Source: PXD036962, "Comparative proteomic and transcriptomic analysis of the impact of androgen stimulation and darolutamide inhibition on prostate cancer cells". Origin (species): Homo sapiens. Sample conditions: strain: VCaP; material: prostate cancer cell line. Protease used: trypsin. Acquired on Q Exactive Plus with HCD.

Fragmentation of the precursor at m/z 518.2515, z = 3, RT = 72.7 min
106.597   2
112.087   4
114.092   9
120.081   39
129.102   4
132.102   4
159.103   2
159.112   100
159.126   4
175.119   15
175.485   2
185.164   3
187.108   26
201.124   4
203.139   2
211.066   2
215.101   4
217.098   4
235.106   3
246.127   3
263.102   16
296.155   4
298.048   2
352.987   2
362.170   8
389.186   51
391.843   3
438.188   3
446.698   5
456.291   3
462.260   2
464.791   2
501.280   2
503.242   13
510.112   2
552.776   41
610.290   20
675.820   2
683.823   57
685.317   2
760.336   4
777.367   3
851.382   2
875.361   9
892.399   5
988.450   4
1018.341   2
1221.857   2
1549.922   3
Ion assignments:
175.119,y(1)
462.260,y(3)
296.155,y(4)(2+)
777.367,y(6)
389.186,y(6)(2+)
892.399,y(7)
446.698,y(7)(2+)
503.242,y(8)(2+)
552.776,y(9)(2+)
610.290,y(10)(2+)
683.823,y(11)(2+)
187.108,b(2)
760.336,y(6)-NH3
875.361,y(7)-NH3
438.188,y(7)-NH3(2+)
988.450,y(8)-NH3
159.112,a(2)
215.101,internal-DV
235.106,internal-FD-CO
263.102,internal-FD
362.170,internal-VFD
112.087,immonium R-NH3
120.081,immonium F
Possible peptides:
#1 SVFDVLDGEEMRR | almost certain
Elemental formula: C65H105N19O23S | Mass error: -1.6 ppm | From protein: Cap-specific mRNA (nucleoside-2'-O-)-methyltransferase 1 (CMTR1, Q8N1G2) | Observed mass: 1551.733 Da | Residues the ladder does not order: S1-V2, G8-E9, M11-R12